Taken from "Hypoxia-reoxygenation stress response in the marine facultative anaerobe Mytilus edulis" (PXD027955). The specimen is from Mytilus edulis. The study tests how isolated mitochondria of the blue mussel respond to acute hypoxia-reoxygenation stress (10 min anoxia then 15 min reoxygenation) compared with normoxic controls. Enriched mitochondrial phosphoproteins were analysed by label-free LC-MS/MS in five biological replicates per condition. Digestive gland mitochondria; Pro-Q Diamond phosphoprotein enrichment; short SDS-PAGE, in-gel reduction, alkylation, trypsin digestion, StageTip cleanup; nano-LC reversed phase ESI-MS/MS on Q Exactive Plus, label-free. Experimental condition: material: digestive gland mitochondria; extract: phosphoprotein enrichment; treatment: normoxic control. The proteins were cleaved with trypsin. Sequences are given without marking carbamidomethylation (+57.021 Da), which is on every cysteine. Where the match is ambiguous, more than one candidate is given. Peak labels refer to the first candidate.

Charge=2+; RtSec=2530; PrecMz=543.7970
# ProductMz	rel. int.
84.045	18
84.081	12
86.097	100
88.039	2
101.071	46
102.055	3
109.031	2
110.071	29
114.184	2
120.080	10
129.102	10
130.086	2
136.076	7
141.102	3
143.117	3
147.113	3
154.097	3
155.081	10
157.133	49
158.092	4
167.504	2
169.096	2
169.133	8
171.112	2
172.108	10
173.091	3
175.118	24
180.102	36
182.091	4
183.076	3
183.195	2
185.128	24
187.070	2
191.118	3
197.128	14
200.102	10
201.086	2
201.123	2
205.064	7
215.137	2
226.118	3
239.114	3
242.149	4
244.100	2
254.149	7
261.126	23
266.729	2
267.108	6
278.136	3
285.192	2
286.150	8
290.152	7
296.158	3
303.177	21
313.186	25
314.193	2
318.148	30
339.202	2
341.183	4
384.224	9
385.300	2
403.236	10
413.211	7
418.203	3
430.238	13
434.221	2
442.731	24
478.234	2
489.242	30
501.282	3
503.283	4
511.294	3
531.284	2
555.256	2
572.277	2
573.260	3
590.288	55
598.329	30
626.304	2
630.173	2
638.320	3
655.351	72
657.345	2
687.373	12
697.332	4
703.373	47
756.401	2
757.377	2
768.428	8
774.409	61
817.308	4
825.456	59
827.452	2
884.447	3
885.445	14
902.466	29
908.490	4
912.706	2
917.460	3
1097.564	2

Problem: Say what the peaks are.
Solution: 175.118 y1 +R, 303.177 y2 +Q, 489.242 y4 +GE, 590.288 y5 +T, 703.373 y6 +L, 774.409 y7 +A, 902.466 y8 +Q, 185.128 b2 +AL, 313.186 b3 +Q, 384.224 b4 +A, 158.092 y1-17, 286.150 y2-17, 572.277 y5-18, 573.260 y5-17, 756.401 y7-18, 757.377 y7-17, 885.445 y8-17, 442.731 y8-18(2+), 296.158 b3-17, 157.133 a2, 285.192 a3, 172.108 int(QA-28), 187.070 int(GE), 197.128 int(LT-18), 200.102 int(QA), 215.137 int(LT), 242.149 int(LQ), 84.045 immonium E-18, 86.097 immonium L/I, 101.071 immonium Q, 102.055 immonium E

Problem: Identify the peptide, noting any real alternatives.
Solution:
1) ALQALTGEQR 99%

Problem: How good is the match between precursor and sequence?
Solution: Taking 543.7987 as the calculated m/z, the error equals -3.2 ppm.

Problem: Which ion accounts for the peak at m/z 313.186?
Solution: The signal at m/z 313.186 is annotated b3: the first 3 residues (ALQ), charge 1+.

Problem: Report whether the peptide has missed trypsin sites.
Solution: No missed sites.